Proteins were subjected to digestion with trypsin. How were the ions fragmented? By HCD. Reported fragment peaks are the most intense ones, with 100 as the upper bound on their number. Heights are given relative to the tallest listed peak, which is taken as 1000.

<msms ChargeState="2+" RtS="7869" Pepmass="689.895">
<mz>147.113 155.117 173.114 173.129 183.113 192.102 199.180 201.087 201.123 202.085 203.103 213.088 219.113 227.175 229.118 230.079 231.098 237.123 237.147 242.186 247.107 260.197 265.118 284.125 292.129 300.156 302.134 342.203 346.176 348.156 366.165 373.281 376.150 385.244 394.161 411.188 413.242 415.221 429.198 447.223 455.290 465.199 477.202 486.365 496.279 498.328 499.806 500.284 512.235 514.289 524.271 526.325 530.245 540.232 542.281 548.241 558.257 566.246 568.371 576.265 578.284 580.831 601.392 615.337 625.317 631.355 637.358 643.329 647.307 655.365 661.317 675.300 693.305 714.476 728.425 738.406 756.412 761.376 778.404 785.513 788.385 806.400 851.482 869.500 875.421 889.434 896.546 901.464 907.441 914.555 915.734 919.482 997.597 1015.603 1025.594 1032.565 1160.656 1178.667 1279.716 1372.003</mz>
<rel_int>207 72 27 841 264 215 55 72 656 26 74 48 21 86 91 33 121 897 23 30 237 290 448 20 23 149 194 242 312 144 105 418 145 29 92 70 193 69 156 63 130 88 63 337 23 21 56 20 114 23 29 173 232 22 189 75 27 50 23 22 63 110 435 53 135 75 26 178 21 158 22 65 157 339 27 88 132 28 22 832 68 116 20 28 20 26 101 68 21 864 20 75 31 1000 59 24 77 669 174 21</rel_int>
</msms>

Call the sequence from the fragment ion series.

Precursor m/z 689.895 at 2+ works out to 1377.775 Da neutral mass.

y ions: C-terminus first, starting mass water plus a proton (19.018):
y1 147.113: +128.095 = K
y2 260.197: +113.084 = L/I
y3 373.281: +113.084 = L/I
y4 486.365: +113.084 = L/I
y5 601.392: +115.027 = D
y6 714.476: +113.084 = L/I
y7 785.513: +71.037 = A
y8 914.555: +129.042 = E
y9 1015.603: +101.048 = T
y10 1178.667: +163.064 = Y
y11 1279.716: +101.049 = T
The gap from the last y ion to the whole peptide (MH+) is 99.07, which corresponds to V

From the N-terminus, the b series, with one proton (1.007) as its origin:
b2 201.123: +200.116 = a gap, perhaps L/I + S, or T + V
b ion 778.404: +577.281 = residues not identified by this step

The sequence assigned to this spectrum is VTYTEAIDILLK, and its computed mass is 1377.776 Da. The ladders do not distinguish L from I.

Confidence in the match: very strong
Ion assignments: 147.113 (y1), 260.197 (y2), 373.281 (y3), 486.365 (y4), 601.392 (y5), 714.476 (y6), 785.513 (y7), 914.555 (y8), 1015.603 (y9), 1178.667 (y10), 1279.716 (y11), 201.123 (b2), 778.404 (b7), 242.186 (y2-H2O), 896.546 (y8-H2O), 997.597 (y9-H2O), 1160.656 (y10-H2O), 580.831 (y10-H2O^2), 631.355 (y11-H2O^2), 183.113 (b2-H2O), 346.176 (b3-H2O), 447.223 (b4-H2O), 576.265 (b5-H2O), 647.307 (b6-H2O), 875.421 (b8-H2O), 173.129 (a2), 199.180 (int. IL-CO), 201.087 (int. EA), 203.103 (int. TE-CO), 213.088 (int. TE-H2O), 227.175 (int. IL), 229.118 (int. ID), 231.098 (int. TE), 237.123 (int. TY-CO), 247.107 (int. TY-H2O), 265.118 (int. TY), 284.125 (int. TEA-H2O), 300.156 (int. AID), 302.134 (int. TEA), 342.203 (int. IDI), 348.156 (int. TYT-H2O), 366.165 (int. TYT), 376.150 (int. YTE-H2O), 394.161 (int. YTE), 413.242 (int. AIDI), 415.221 (int. TEAI), 429.198 (int. EAID), 455.290 (int. IDIL), 465.199 (int. YTEA)